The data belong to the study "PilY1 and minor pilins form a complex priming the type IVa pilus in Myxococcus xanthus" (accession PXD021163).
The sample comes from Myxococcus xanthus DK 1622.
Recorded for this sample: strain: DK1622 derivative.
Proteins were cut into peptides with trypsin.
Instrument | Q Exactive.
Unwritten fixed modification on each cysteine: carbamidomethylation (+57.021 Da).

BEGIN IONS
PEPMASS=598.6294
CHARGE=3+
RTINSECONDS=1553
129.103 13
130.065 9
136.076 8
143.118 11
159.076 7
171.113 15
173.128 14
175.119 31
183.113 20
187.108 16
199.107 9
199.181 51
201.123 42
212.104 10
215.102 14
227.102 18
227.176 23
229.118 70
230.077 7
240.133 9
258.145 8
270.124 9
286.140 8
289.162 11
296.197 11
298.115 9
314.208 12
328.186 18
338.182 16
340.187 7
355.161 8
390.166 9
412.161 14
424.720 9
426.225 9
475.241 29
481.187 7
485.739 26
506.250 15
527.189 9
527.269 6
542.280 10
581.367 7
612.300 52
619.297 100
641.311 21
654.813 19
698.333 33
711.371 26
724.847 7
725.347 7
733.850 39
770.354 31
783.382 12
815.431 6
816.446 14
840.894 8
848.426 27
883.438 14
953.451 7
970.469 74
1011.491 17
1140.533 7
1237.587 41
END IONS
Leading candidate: IDVASAPEYHVHHYR (99%)
PTMs: none
Formula: C81H116N24O23
Bond coverage: 14 of 14
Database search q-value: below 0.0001
From protein: Adventurous gliding motility protein AgmK (agmK, Q1D2V1)
Order taken from the database: none
Identified fragments: 136.076 (Y immonium), 143.118 (int(VA-CO)), 159.076 (int(AS)), 171.113 (int(VA)), 175.119 (y1+), 187.108 (int(DV-CO)), 199.107 (int(PE-CO)), 201.123 (a2+), 215.102 (int(DV)), 227.102 (int(PE)), 229.118 (b2+), 240.133 (int(VAS-H2O)), 258.145 (int(VAS)), 286.140 (int(DVA)), 328.186 (b3+), 338.182 (y2+), 390.166 (int(PEY)), 424.720 (y6++), 475.241 (y3+), 506.250 (y7++), 612.300 (y4+), 619.297 (y9++), 654.813 (y10++), 698.333 (y11++), 711.371 (y5+), 724.847 (y12-H2O++), 725.347 (y12-H2O++ isotope), 733.850 (y12++), 783.382 (b8+), 840.894 (y14++), 848.426 (y6+), 1011.491 (y7+), 1140.533 (y8+), 1237.587 (y9+)